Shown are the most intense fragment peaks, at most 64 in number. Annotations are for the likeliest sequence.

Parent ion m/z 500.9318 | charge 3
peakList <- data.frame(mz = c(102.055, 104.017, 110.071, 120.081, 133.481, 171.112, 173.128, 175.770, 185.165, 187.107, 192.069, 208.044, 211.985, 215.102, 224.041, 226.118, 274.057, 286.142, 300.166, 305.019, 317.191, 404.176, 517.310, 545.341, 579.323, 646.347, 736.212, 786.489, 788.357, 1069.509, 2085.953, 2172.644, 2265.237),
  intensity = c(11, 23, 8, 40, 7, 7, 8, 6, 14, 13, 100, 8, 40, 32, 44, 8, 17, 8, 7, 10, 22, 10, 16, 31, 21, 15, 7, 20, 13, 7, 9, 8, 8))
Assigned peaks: immonium E (102.055), immonium H (110.071), immonium F (120.081), a2 (173.128), y2-NH3 (300.166), y2 (317.191), y4 (517.310), b5 (579.323), y5 (646.347)
Match: TVHQLFEETVQR(me)
Probability correct: 0.40

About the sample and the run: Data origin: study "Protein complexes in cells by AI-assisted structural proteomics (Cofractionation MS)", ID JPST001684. The biological material was derived from Bacillus subtilis subsp. subtilis str. 168. Sample details: strain: 168. Protease for the digest: trypsin. The data come from Q Exactive.